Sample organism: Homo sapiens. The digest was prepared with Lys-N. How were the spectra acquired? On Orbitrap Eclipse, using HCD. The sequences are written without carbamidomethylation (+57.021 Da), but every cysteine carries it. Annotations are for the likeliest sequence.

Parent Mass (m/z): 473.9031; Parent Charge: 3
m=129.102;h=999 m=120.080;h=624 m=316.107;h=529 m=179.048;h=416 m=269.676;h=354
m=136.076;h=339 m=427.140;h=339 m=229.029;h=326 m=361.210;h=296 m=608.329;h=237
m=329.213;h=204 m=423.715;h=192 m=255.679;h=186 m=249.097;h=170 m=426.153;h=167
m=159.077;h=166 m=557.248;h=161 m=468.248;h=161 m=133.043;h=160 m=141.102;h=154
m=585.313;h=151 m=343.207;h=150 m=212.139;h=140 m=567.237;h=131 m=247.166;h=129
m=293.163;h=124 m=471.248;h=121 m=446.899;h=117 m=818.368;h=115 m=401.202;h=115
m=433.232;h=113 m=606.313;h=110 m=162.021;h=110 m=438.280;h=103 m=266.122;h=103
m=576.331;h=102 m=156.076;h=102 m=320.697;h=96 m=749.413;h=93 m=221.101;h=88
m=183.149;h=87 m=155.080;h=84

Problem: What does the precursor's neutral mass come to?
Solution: Neutral mass: 1418.687 Da; formula: (m/z − 1.00728) × 3.

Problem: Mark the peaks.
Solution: y1+ +C (179.048); y2+ +H (316.107); y4+ +IQ (557.248); y6+ +FN (818.368); b6+ (749.413); y3-H2O+ (426.153); y3-NH3+ (427.140); b4-NH3+ (438.280); b5-NH3+ (585.313); b5-NH3++ (293.163); b7-NH3++ (423.715); imm F (120.080); imm C(cam) (133.043)

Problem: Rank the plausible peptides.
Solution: KRLGM(+15.99)FNIQHC, near certain

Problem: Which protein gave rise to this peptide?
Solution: Alpha-1-antitrypsin (SERPINA1, P01009), residues 246 to 256.

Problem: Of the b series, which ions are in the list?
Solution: b6.